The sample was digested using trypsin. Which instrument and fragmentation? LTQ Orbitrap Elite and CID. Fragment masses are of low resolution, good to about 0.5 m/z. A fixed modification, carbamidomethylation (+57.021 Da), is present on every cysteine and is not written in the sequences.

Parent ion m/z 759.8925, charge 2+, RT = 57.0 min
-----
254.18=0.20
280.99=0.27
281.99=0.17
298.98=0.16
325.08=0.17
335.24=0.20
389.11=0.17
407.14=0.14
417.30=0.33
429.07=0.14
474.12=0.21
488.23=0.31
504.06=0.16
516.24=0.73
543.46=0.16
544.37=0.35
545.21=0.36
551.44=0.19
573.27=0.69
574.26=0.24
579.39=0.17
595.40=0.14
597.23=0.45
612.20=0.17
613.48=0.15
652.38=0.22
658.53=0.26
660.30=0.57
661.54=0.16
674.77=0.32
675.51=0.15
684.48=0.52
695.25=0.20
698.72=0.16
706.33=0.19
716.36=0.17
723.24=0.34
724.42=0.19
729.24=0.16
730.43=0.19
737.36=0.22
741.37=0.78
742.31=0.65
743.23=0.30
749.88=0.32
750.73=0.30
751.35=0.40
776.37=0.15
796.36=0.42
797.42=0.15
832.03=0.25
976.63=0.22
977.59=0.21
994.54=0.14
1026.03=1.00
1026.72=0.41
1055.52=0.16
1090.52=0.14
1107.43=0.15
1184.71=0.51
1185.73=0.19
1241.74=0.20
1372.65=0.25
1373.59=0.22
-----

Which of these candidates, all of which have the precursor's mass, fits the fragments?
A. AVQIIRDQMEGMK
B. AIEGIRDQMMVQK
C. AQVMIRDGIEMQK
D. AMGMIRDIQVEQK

A: AVQIIRDQMEGMK. How many b and y ions match? 12 for A, 3 for B, 7 for C and 5 for D.

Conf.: 99%
Ion assignments: {"280.99": "b3-H2O+", "298.98": "b3+", "335.24": "y3+", "595.40": "y5+", "674.77": "y11++", "706.33": "y6-NH3+", "723.24": "y6+", "724.42": "y6+ iso1", "796.36": "b7+", "797.42": "b7+ iso1", "994.54": "y8+", "1055.52": "b9+", "1090.52": "y9-NH3+", "1107.43": "y9+", "1184.71": "b10+", "1185.73": "b10+ iso1", "1241.74": "b11+", "1372.65": "b12+", "1373.59": "b12+ iso1"}